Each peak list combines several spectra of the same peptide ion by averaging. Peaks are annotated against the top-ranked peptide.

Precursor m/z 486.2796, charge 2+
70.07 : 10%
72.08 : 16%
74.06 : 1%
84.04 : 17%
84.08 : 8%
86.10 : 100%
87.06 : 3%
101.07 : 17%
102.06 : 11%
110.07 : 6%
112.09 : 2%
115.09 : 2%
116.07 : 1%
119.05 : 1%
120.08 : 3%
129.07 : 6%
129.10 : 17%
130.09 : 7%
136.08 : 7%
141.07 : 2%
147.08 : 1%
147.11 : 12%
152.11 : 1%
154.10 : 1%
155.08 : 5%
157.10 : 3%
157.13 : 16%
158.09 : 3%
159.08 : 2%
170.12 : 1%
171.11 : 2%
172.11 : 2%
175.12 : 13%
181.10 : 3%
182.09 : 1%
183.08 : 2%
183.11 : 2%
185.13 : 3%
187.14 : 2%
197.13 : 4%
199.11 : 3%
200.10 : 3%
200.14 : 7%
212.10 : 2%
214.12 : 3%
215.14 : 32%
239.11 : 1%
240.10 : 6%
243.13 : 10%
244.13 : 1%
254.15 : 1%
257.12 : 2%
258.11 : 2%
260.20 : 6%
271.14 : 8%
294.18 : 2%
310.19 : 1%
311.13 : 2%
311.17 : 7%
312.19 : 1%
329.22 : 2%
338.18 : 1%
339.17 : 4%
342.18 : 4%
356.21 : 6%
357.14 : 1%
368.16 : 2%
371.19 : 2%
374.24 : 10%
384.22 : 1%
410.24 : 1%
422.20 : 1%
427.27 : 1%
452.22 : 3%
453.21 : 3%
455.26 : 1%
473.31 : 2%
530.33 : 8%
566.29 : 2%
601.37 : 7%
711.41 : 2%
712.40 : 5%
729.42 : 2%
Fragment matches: 72.08 -> immonium V; 84.04 -> immonium E-H2O; 84.08 -> immonium K-NH3; 86.10 -> immonium L/I; 87.06 -> immonium N; 101.07 -> immonium Q; 102.06 -> immonium E; 129.07 -> internal AG; 129.10 -> y_1-H2O; 130.09 -> y_1-NH3; 147.11 -> y_1; 157.10 -> internal GV; 172.11 -> internal QA-CO; 200.10 -> internal QA; 214.12 -> internal VN; 215.14 -> a_2; 240.10 -> internal EQ-H2O; 243.13 -> b_2; 244.13 -> b_2 13C; 257.12 -> internal QAG; 258.11 -> internal EQ; 260.20 -> y_2; 271.14 -> internal GVN; 342.18 -> internal AGVN; 371.19 -> b_3; 374.24 -> y_3; 384.22 -> internal GVNI; 473.31 -> y_4; 530.33 -> y_5; 601.37 -> y_6; 712.40 -> y_7-NH3; 729.42 -> y_7
Putative peptide: LEQAGVNIK
Chance of being right: 0.99
Modifications: none
Elemental formula: C42H74N12O14
Explained intensity: 68%
Bond coverage: 7 of 8
Taxon: Escherichia coli
Order not shown by the fragments: L1-E2

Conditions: Sample organism: Escherichia coli. Fragmentation mode: HCD.